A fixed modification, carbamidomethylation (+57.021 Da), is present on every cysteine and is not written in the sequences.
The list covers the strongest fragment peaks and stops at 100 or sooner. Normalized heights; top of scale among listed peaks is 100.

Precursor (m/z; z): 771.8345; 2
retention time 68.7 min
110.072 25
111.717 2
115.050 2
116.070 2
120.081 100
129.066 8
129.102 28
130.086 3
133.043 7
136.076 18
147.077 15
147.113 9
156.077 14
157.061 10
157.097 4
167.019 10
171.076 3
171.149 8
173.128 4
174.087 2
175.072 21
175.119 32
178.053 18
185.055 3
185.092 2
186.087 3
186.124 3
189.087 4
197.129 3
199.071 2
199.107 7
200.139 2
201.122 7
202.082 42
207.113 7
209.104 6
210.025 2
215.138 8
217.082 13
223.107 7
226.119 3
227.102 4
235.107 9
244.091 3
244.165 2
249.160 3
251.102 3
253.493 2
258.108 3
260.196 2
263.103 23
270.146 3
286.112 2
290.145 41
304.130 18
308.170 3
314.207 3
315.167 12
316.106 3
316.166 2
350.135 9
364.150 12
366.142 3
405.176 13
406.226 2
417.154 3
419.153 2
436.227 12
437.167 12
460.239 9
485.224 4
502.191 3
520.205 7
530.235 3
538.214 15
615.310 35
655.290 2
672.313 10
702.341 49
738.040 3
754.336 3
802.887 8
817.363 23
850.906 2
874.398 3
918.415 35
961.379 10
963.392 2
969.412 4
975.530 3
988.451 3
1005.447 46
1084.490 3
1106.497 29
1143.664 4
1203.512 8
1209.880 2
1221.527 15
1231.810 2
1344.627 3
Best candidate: SSFDTSTDSPLDDR
Match probability: 0.99
Not ruled out: none found
Modified residues: none | Calculated monoisotopic mass: 1541.6482 Da | Error: +4.1 ppm | Explained intensity: 60% | Bond coverage: 11 of 13
Labelled peaks: 120.081 [Imm-F], 702.341 [y6+], 1005.447 [y9+], 290.145 [y2+], 918.415 [y8+], 615.310 [y5+], 175.119 [y1+], 1106.497 [y10+], 263.103 [int FD], 817.363 [y7+], 175.072 [b2+], 304.130 [b3-H2O+], 147.077 [a2+], 1221.527 [y11+], 538.214 [b5+], 405.176 [y3+], 217.082 [int DT], 364.150 [int FDT], 437.167 [b4+], 157.061 [b2-H2O+], 235.107 [int SF], 350.135 [int SFD], 1203.512 [y11-H2O+], 520.205 [b5-H2O+], 207.113 [int SF-CO], 189.087 [int TS], 157.097 [int SP-CO], 171.076 [int TS-H2O], 419.153 [b4-H2O+], 199.071 [int DT-H2O], 185.092 [int SP]

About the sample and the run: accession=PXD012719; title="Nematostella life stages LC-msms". Organism: Nematostella vectensis. Digestion enzyme: trypsin. Instrument and fragmentation method: Q Exactive, HCD.